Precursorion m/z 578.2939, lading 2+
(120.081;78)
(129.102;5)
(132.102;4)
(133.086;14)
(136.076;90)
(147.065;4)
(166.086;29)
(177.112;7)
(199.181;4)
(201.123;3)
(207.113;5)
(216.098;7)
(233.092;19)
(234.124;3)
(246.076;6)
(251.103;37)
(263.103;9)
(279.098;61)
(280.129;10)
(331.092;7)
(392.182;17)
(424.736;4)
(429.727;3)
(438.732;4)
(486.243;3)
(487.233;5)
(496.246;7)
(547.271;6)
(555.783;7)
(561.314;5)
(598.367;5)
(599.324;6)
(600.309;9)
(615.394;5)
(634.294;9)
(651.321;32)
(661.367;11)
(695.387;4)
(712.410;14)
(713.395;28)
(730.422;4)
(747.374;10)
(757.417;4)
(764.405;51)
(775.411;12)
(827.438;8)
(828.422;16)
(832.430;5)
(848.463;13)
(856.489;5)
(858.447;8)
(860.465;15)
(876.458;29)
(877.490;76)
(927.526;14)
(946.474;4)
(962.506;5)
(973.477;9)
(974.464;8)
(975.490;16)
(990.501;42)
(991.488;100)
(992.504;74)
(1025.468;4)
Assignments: 120.081 -> imm(F); 136.076 -> imm(Y); 166.086 -> y1; 216.098 -> NT internal; 251.103 -> a2; 263.103 -> y2-NH3; 279.098 -> b2; 280.129 -> y2; 392.182 -> b3; 429.727 -> b7-H2O++; 438.732 -> b7++; 486.243 -> RNTN internal; 634.294 -> y5-NH3; 651.321 -> y5; 661.367 -> b5; 747.374 -> y6-NH3; 764.405 -> y6; 775.411 -> b6; 848.463 -> a7; 858.447 -> b7-H2O; 860.465 -> y7-NH3; 876.458 -> b7; 877.490 -> y7; 962.506 -> a8; 973.477 -> b8-NH3; 975.490 -> y8-NH3; 990.501 -> b8
Top hit: YDLLRNTNF
Confidence: very high
Close rivals: n/a
Modifications: none
Monoisotopic mass: 1154.5720 Da
Mass error: +1.1 ppm
Protein: Dual specificity tyrosine-phosphorylation-regulated kinase 1A (DYRK1A, Q13627)
Position in protein: 246-254
Species: Homo sapiens
Precursor neutral mass: 1154.573 Da
Stretches of unproven order: Y1-D2

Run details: Source organism: Homo sapiens. Sample details: extract: HLA-I bound peptides (immunoprecipitation). The peptides were measured without protease digestion. Instrument: Orbitrap Fusion Lumos; fragmentation: HCD.